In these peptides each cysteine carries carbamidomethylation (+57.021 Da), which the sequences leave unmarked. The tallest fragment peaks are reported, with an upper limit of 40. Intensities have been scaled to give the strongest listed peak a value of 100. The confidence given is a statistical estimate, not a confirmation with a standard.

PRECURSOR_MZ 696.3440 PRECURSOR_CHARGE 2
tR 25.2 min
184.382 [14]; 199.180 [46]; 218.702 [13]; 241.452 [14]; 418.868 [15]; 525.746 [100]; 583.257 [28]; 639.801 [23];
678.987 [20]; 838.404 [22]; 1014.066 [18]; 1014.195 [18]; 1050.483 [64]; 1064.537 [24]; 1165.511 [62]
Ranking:
#1 IIDPDYEKNER [highly likely, 90%]
Modified residues: none
Error: +0.4 ppm
Cleavages seen: 4 of 10
From protein: Membrane-spanning ATPase-like protein (CTHT_0034230, G0S654)
Taxon: Chaetomium thermophilum
Labelled peaks: 199.18: a_2; 525.75: y_8++; 583.26: y_9++; 639.80: y_10++; 838.40: y_6; 1050.48: y_8; 1165.51: y_9

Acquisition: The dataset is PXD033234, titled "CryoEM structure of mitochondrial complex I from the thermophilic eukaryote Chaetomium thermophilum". Source species: Thermochaetoides thermophila. The sample: material: purified mitochondrial complex I. The protein sample was treated with trypsin for digestion. Setup: Orbitrap Fusion Lumos, HCD.